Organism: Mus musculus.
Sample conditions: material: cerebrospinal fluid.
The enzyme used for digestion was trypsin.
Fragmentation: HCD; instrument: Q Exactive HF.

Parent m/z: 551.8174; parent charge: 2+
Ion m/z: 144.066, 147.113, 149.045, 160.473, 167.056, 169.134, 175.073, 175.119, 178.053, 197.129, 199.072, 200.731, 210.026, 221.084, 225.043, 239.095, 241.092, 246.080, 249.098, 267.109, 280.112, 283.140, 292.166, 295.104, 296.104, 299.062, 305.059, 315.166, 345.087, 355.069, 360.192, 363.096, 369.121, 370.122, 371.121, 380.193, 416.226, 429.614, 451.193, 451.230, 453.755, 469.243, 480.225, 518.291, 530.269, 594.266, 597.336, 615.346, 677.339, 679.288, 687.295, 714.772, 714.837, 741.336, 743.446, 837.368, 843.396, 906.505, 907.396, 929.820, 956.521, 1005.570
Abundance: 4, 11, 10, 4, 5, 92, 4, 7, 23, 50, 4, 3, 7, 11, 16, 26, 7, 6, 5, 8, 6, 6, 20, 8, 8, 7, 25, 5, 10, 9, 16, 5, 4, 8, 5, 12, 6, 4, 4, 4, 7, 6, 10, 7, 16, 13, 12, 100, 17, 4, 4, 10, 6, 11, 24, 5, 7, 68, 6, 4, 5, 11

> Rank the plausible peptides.
PVYKPGQSVK
Chance of being right: 99%

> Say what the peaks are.
147.113 y1+ | 518.291 y5+ | 615.346 y6+ | 743.446 y7+ | 906.505 y8+ | 453.755 y8++ | 1005.570 y9+ | 197.129 b2+ | 360.192 b3+ | 956.521 b9+ | 597.336 y6-H2O+ | 169.134 a2+ | 283.140 PGQ internal | 292.166 YK internal | 315.166 QSV internal | 469.243 PGQSV internal

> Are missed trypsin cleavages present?
No.